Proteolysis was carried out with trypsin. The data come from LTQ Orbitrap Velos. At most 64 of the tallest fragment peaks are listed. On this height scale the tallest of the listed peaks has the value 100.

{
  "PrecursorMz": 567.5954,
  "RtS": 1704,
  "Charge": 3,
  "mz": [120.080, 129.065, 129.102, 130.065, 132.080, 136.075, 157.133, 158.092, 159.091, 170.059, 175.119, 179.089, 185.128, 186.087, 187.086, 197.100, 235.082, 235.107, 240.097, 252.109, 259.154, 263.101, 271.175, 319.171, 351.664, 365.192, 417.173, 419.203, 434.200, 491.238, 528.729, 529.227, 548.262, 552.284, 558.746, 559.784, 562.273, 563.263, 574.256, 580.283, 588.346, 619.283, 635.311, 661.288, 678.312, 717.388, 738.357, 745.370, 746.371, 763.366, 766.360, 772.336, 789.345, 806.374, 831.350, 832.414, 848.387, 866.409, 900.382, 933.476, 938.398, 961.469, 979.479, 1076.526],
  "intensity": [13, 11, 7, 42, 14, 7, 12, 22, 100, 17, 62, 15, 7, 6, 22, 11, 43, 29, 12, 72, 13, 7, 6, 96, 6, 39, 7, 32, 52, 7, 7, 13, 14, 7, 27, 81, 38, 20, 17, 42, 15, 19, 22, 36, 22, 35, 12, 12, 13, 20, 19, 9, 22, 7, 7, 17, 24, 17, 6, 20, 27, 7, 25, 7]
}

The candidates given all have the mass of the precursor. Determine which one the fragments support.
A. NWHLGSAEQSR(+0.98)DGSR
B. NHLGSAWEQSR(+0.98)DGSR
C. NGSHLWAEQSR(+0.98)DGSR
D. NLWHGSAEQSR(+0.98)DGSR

B = NHLGSAWEQSR(+0.98)DGSR. Matched ions (b and y): 6 for A, 9 for B, 6 for C and 6 for D.

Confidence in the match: 90%
Fragment assignments: 158.092 [y1-NH3] | 159.091 [Imm-W] | 175.119 [y1] | 235.082 [b2-NH3] | 252.109 [b2] | 319.171 [y3] | 365.192 [b3] | 417.173 [y4-NH3] | 434.200 [y4] | 491.238 [b5-H2O] | 552.284 [a6] | 562.273 [b6-H2O] | 574.256 [y5-NH3] | 580.283 [b6] | 661.288 [y6-NH3] | 678.312 [y6] | 766.360 [b7] | 789.345 [y7-NH3] | 806.374 [y7]